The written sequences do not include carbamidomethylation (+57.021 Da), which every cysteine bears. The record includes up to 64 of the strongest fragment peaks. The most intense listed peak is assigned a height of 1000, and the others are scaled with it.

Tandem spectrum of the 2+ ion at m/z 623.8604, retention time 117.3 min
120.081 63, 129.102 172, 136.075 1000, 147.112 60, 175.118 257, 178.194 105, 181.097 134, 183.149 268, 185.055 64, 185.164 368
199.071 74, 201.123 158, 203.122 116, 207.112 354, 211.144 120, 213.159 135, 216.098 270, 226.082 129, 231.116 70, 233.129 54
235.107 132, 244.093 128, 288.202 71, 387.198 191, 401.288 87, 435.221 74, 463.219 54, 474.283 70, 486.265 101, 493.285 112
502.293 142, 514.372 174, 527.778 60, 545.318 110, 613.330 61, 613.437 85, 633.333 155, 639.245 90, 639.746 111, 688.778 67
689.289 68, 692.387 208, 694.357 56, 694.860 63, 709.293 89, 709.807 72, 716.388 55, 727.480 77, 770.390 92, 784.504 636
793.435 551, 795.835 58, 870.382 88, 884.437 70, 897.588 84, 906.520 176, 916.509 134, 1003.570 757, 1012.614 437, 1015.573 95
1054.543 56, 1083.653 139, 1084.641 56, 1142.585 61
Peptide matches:
#1 YAN[+0.9840]LGNVLILR (prob. 99%)
PTMs: deamidation on N3
Elemental formula: C57H95N15O16
Precursor mass error: -1.5 ppm
Share of listed intensity explained: 36%
Protein match: Bestrophin-1 (BEST1, O76090)
Measured neutral mass: 1245.706 Da
Order not fixed by the main ion series: none
Fragment matches: 136.075 Imm-Y, 784.504 y7, 1012.614 y9, 207.112 a2, 175.118 y1, 514.372 y4, 1083.653 y10, 235.107 b2, 401.288 y3, 613.437 y5, 897.588 y8, 727.480 y6, 435.221 a4, 288.202 y2, 463.219 b4

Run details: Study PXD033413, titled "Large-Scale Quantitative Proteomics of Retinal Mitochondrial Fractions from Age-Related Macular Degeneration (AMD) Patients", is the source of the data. Taxonomy: Homo sapiens. Recorded for this sample: material: retinal pigment epithelium, organelle-enriched fraction; clinical group: no AMD (Minnesota Grading System stage 1). Digest: trypsin. The mass spectrometer used for acquisition was Orbitrap Fusion Lumos.